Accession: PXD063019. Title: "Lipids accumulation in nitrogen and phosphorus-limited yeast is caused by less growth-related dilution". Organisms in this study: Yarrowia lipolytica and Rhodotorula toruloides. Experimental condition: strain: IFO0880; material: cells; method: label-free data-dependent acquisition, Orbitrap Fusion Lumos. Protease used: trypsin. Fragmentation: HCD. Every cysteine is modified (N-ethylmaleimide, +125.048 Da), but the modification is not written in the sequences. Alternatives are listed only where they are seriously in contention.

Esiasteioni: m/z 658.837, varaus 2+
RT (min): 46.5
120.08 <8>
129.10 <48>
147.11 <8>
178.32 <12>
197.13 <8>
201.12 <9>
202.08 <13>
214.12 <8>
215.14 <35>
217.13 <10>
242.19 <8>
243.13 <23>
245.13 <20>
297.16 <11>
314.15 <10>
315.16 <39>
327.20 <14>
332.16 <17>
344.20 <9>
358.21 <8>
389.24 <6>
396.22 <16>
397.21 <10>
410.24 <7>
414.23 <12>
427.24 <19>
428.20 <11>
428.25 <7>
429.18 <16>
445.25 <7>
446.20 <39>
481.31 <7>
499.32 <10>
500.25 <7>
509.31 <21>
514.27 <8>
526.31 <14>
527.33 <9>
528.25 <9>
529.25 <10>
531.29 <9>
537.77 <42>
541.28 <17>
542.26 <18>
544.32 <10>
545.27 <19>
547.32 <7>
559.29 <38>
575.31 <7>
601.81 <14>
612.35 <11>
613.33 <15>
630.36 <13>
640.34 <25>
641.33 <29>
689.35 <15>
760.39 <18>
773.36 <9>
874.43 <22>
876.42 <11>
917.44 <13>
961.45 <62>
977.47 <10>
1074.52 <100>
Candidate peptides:
1. ELLSNANDALEK (99%)
Theoretical neutral mass: 1315.6620 Da
Explained intensity: 41%
Bond coverage: 8 of 11
Order taken from the database: E1-L2, D8-A9, L10-E11
Marked peaks: 147.11 y1+, 389.24 y3+, 575.31 y5+, 689.35 y6+, 760.39 y7+, 874.43 y8+, 961.45 y9+, 1074.52 y10+, 537.77 y10++, 243.13 b2+, 129.10 y1-H2O+, 529.25 y10-NH3++, 215.14 a2+, 297.16 int LSN-H2O, 315.16 int LSN